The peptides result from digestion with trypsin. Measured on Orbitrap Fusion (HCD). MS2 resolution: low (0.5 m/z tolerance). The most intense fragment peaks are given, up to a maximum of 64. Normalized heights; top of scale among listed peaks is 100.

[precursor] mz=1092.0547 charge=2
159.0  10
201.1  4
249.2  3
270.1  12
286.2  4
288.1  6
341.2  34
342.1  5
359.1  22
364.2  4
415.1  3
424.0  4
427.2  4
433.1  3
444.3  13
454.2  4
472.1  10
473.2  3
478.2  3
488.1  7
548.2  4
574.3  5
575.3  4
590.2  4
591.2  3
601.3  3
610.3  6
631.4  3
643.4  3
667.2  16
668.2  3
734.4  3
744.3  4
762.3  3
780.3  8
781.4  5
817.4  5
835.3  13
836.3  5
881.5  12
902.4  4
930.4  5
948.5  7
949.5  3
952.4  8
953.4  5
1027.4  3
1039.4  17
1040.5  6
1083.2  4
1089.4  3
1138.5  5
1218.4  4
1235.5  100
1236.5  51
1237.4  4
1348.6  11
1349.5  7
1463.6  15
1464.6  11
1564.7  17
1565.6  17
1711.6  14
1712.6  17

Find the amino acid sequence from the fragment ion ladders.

The precursor sits at m/z 1092.0547 with charge 2+, so the neutral mass is 2182.095 Da.

y ladder, starting at 19.018 for water plus a proton, read from the C-terminus:
y 424.0: +405.0 = a gap, not read here
y 610.3: +186.3 = a gap that fits W, or A + D, or E + G, or S + V (order open)
y 667.2: +56.9 = G
y 780.3: +113.1 = L/I
y 881.5: +101.2 = T
y 952.4: +70.9 = A
y 1039.4: +87.0 = S
y 1138.5: +99.1 = V
y 1235.5: +97.0 = P
y 1348.6: +113.1 = L/I
y 1463.6: +115.0 = D
y 1564.7: +101.1 = T
y 1711.6: +146.9 = F
Difference between MH+ and the last y ion: 471.5 = a gap, not read here

b series, read from the N-terminus, starting from a proton (1.007):
b2 288.1: +287.1 = a gap that fits M + R, or T + W (order open)
b3 359.1: +71.0 = A
b4 472.1: +113.0 = L/I
b 835.3: +363.2 = a gap, not read here

What the steps support is [gap 287.1]ALFTDLPVSATLG[gap 186.3][gap 405.0]; they leave the rest open. Each L may be isoleucine.

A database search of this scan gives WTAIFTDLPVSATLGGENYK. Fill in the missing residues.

287.1: WT, 287.127 by calculation
186.3: GE, 186.064 by calculation
405.0: NYK, 405.201 by calculation
Calculated mass 2182.095 Da; observed 2182.095 Da.

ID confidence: high
What each peak is:
- 424.0: y3
- 610.3: y5
- 667.2: y6
- 780.3: y7
- 881.5: y8
- 952.4: y9
- 1039.4: y10
- 1138.5: y11
- 1235.5: y12
- 1348.6: y13
- 1463.6: y14
- 1564.7: y15
- 1711.6: y16
- 288.1: b2
- 359.1: b3
- 472.1: b4
- 835.3: b7
- 762.3: y7-H2O
- 270.1: b2-H2O
- 341.2: b3-H2O
- 454.2: b4-H2O
- 601.3: b5-H2O
- 817.4: b7-H2O
- 930.4: b8-H2O
- 1027.4: b9-H2O
- 444.3: a4
- 1083.2: precursor-H2O 2+
- 473.2: b4 isotope
- 668.2: y6 isotope
- 781.4: y7 isotope
- 836.3: b7 isotope
- 953.4: y9 isotope
- 1040.5: y10 isotope
- 1236.5: y12 isotope
- 1349.5: y13 isotope
- 1464.6: y14 isotope
- 1565.6: y15 isotope
- 1712.6: y16 isotope